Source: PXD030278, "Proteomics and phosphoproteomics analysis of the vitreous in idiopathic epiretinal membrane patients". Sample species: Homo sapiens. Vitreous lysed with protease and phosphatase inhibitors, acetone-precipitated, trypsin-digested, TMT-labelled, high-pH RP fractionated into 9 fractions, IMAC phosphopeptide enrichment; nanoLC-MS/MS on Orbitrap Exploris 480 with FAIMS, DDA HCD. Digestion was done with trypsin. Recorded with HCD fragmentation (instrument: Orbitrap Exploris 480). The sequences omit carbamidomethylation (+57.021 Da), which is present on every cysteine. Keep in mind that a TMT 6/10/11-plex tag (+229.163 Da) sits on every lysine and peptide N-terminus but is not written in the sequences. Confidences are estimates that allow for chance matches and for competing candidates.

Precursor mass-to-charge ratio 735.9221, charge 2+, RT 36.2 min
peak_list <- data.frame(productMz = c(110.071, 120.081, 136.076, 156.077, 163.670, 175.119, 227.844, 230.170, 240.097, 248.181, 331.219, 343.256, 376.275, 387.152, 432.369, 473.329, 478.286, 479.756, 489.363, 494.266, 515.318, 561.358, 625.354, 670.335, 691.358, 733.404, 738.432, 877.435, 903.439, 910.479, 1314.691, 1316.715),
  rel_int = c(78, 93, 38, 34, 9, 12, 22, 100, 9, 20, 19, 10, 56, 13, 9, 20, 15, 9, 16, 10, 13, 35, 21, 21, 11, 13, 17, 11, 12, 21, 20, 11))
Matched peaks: {"120.081": "imm F", "230.170": "intact tag", "331.219": "b1", "376.275": "y1", "478.286": "b2", "561.358": "y3", "625.354": "b3", "733.404": "y5", "738.432": "b4", "910.479": "b6"}
Putative IDs: {"TFFLGDGQK": "99%"}
Mods: only the fixed ones
Chemical formula: C63[13C]8H109N13[15N]2O18
Matched intensity: 49%
Backbone bonds with an ion: 6 of 8
Protein match: Polypeptide N-acetylgalactosaminyltransferase 10 (GALNT10, Q86SR1)
Position in protein: 62-70
Organism: Homo sapiens
Measured neutral mass: 1469.830 Da
Stretches of unproven order: G5-D6, G7-Q8